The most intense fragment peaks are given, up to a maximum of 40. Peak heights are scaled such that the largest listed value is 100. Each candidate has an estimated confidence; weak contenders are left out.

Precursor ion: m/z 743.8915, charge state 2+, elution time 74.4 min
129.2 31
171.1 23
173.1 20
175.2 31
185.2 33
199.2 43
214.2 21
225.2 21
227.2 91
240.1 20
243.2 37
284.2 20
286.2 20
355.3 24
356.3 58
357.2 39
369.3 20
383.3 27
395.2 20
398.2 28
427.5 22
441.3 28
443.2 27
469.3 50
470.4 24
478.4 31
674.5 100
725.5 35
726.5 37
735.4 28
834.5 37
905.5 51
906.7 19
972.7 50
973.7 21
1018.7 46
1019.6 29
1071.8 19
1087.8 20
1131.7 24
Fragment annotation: y6 at 674.5; b2 at 227.2; b3 at 356.3; y8 at 905.5; b4 at 469.3; y9 at 1018.7; a2 at 199.2; y7 at 834.5; y1-H2O at 129.2; y4 at 478.4; y9 iso1 at 1019.6; a4 at 441.3; y10 at 1131.7; y8 iso1 at 906.7
Leading candidate: LLEIIAC[+57.0215]PVC[+57.0215]NGK 99%
Mass error: +0.1 ppm
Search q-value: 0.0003
Order taken from the database: P8-V9, C10-K13

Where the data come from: The enzyme used for digestion was trypsin. MS/MS fragmentation: HCD. Low-resolution MS/MS; allow 0.5 m/z on fragment masses.